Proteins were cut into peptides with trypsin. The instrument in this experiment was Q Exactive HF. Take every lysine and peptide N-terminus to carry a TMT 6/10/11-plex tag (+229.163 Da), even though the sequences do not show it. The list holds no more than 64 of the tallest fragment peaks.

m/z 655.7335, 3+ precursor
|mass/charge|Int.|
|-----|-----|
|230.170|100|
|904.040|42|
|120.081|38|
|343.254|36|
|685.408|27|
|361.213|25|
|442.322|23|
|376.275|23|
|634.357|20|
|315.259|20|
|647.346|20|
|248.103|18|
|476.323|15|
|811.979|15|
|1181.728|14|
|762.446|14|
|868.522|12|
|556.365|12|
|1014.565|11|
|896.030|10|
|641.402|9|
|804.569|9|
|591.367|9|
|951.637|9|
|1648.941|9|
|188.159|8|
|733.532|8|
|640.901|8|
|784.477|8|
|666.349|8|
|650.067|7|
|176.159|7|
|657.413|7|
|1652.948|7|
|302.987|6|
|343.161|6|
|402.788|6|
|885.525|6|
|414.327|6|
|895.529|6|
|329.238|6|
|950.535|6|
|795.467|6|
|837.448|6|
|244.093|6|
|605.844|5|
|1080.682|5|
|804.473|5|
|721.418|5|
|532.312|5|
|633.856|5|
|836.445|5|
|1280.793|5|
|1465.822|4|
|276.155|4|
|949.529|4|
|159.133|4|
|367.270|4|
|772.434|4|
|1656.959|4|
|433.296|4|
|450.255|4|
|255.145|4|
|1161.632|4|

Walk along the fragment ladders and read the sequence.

The precursor appears at m/z 655.7335 with charge 3+; its neutral mass is 1964.179 Da.

For the y series, read from the C-terminus and start from water plus a proton (19.018):
y1 376.275: +357.257 = K(+229.16)
y2 733.532: +357.257 = K(+229.16)
y3 804.569: +71.037 = A
y4 951.637: +147.068 = F
y5 1080.682: +129.045 = E
y6 1181.728: +101.046 = T
y7 1280.793: +99.065 = V
Difference between MH+ and the last y ion: 684.39 = an unresolved gap

Reading from the N-terminal end, the b series starts at a proton (1.007):
b1 343.254: +342.247 = L/I with the terminal +229.16
b2 442.322: +99.068 = V
b3 556.365: +114.043 = N
b4 685.408: +129.043 = E
b5 784.477: +99.069 = V
b6 885.525: +101.048 = T
b7 1014.565: +129.040 = E
b8 1161.632: +147.067 = F
Beyond the last b ion, up to the whole peptide (MH+, less water): 785.54 = an unresolved gap

The sequence assigned to this spectrum is LVNEVTEFAKK, and its computed mass is 1964.191 Da. The ladders do not distinguish L from I.

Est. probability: 0.99
Ion assignments: 120.08 is imm(F); 230.17 is tag ion; 244.09 is internal-NE; 315.26 is a1; 343.16 is internal-VNE; 343.25 is b1; 367.27 is y2++; 376.28 is y1; 402.79 is y3++; 414.33 is a2; 442.32 is b2; 476.32 is y4++; 556.37 is b3; 591.37 is y6++; 640.90 is y7++; 641.40 is y7++ M+1; 650.07 is p-NH3+++; 657.41 is a4; 685.41 is b4; 733.53 is y2; 762.45 is y9++; 784.48 is b5; 795.47 is b10++; 804.57 is y3; 811.98 is y10++; 885.53 is b6; 951.64 is y4; 1014.57 is b7; 1080.68 is y5; 1161.63 is b8; 1181.73 is y6; 1280.79 is y7